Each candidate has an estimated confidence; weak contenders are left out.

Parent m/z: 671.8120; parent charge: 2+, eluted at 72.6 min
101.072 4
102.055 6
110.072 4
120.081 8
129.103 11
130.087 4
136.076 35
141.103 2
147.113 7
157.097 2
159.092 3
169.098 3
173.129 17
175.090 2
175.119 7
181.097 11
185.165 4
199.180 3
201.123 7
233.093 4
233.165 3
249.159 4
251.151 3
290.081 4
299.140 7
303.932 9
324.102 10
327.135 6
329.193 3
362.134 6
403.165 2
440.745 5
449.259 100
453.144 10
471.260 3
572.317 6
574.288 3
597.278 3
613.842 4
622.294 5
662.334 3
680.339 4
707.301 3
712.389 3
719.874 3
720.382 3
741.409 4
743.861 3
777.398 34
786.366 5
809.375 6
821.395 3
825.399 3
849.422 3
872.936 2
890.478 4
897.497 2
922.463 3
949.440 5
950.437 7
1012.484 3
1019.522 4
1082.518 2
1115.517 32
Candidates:
* YC[Carbamidomethyl]ELPPYLC[Carbamidomethyl]K [99%]
Error: -0.2 ppm
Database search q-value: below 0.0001
Protein match: Lysophospholipase D GDPD1 (Gdpd1, Q9CRY7)
Protein positions: 106-115
Organism: Mus musculus
Residues the ladder does not order: Y1-C2, P6-C9
Ions assigned: 102.055 [immonium E], 129.103 [y1-H2O+], 130.087 [y1-NH3+], 136.076 [immonium Y], 147.113 [y1+], 324.102 [b2+], 403.165 [internal C[Carbamidomethyl]EL], 453.144 [b3+], 471.260 [internal LPPY], 680.339 [y5+], 777.398 [y6+], 890.478 [y7+], 1019.522 [y8+]

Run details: This sample is of Mus musculus origin. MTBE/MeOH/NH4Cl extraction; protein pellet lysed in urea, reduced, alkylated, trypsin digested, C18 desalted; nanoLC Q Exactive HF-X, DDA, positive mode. The sample: genotype: wild type; health: healthy. Enzyme used for proteolysis: trypsin. Instrument used: Q Exactive HF-X. Fragmentation used: HCD.